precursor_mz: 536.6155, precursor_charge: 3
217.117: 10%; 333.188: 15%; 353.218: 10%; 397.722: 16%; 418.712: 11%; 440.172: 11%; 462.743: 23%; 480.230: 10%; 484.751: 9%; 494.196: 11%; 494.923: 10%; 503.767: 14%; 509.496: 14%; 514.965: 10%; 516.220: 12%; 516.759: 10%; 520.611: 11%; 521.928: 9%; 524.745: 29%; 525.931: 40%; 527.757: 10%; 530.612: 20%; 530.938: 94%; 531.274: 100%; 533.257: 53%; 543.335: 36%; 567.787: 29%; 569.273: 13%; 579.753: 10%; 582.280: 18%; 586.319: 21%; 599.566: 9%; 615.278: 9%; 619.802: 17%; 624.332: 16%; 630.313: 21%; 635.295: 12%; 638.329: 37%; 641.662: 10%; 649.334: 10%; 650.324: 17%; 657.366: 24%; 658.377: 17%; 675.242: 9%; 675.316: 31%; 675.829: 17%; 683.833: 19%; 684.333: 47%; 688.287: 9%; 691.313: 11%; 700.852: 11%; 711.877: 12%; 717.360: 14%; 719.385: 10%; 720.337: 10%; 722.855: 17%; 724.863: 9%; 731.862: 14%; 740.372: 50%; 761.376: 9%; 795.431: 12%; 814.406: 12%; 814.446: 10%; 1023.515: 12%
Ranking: {"KLQTDNNHNPLWK": 0.99}
Formula: C71H110N22O21; Error: +1.9 ppm; Measured neutral mass: 1606.825 Da; Order not shown by the fragments: P10-L11, W12-K13
Peak assignments: 531.274 p-NH3 3+ isotope; 530.938 p-NH3 3+; 533.257 b(9) 2+; 740.372 y(12) 2+; 638.329 b(11) 2+; 543.335 y(4); 675.316 y(11)-NH3 2+; 524.745 b(9)-NH3 2+; 657.366 y(5); 586.319 b(5); 530.612 p-H2O 3+; 683.833 y(11) 2+; 619.802 y(10) 2+; 722.855 b(12)-NH3 2+; 397.722 y(6) 2+; 333.188 y(2); 731.862 y(12)-NH3 2+; 569.273 y(9) 2+; 814.406 b(7); 353.218 b(3)-NH3

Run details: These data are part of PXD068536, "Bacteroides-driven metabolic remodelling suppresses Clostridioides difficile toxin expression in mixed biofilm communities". Source species: Phocaeicola dorei CL02T00C15. The study asks how Bacteroides species change Clostridioides difficile toxin expression in mixed biofilms. Proteomics compares Phocaeicola (Bacteroides) dorei biofilms grown alone with biofilms co-cultured with C. difficile, three biological replicates each. Experimental condition: strain: CL02T00C15; medium: SAB+ broth. The protease used was trypsin. MS used: timsTOF Pro.